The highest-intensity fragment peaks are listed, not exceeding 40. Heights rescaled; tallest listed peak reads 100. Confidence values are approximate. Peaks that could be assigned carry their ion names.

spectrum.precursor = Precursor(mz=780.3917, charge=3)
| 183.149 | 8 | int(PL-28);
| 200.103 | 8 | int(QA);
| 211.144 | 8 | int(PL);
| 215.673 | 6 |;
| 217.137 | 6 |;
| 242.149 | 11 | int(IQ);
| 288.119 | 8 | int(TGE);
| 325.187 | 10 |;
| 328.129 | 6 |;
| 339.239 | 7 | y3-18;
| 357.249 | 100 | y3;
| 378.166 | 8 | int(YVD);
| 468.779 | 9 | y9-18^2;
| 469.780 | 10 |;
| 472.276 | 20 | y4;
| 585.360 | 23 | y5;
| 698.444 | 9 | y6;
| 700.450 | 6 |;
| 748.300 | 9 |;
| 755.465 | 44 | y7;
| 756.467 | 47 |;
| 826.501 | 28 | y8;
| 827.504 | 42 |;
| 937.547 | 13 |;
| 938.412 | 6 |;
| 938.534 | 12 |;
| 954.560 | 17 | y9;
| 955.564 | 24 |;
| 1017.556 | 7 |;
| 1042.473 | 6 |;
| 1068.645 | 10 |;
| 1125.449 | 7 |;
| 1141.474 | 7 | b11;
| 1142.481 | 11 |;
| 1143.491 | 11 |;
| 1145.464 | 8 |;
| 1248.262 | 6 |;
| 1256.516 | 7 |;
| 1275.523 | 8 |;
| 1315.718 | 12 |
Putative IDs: {"GFNSATGEYVDMIQAGILDPLK": "90%"}
Molecular formula: C104H163N25O34S; Monoisotopic mass: 2338.1515 Da; Precursor error: +0.8 ppm; Explained intensity: 52%; Cleavages seen: 8 of 21; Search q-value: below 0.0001; Protein match: Mitochondrial heat shock protein 60-like protein (CTHT_0006080, G0RYB3); Location: 508-529; Species: Chaetomium thermophilum; Measured neutral mass: 2338.153 Da

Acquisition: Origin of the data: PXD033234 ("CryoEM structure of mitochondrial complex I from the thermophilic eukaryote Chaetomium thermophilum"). The origin of the sample is Thermochaetoides thermophila. Mitochondrial complex I was purified from the thermophilic fungus Chaetomium thermophilum for a cryo-EM structure study. A single proteomic run checks the protein composition of the purified complex. The sample: material: purified mitochondrial complex I. Proteins were proteolysed with trypsin. Instrument = Orbitrap Fusion Lumos; fragmentation = HCD.